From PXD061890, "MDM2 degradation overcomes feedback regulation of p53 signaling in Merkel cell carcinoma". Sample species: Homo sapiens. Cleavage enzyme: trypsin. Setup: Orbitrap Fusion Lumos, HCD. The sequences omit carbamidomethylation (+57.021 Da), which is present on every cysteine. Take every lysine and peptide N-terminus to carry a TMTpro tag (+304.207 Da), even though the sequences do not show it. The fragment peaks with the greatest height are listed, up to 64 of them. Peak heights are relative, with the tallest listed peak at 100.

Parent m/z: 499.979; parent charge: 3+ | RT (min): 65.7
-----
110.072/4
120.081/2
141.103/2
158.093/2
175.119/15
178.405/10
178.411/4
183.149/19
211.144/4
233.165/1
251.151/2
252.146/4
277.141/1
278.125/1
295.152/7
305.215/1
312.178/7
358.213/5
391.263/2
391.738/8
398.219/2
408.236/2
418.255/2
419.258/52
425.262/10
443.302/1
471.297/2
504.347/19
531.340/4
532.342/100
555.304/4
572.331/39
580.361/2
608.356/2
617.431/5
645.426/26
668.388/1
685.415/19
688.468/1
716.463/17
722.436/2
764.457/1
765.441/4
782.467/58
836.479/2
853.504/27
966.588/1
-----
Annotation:
175.12 y1
312.18 y2
425.26 y3
572.33 y4
685.42 y5
782.47 y6
391.74 y6^2+
853.50 y7
966.59 y8
419.26 b1
532.34 b2
645.43 b3
716.46 b4
158.09 y1-17
295.15 y2-17
408.24 y3-17
555.30 y4-17
668.39 y5-17
765.44 y6-17
836.48 y7-17
391.26 a1
504.35 a2
617.43 a3
688.47 a4
183.15 internal PI-28
211.14 internal PI
251.15 internal LH
358.21 internal PIF
398.22 internal FLH
471.30 internal PIFL
608.36 internal PIFLH
110.07 immonium H
120.08 immonium F
305.22 intact tag
Candidate: NLIAPIFLHR
P(correct): 0.99
Modifications: only the fixed ones
Cleavages seen: 9 of 9
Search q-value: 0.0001
Protein match: Polycomb protein SUZ12 (SUZ12, Q15022)
Position in protein: 104-113
Organism: Homo sapiens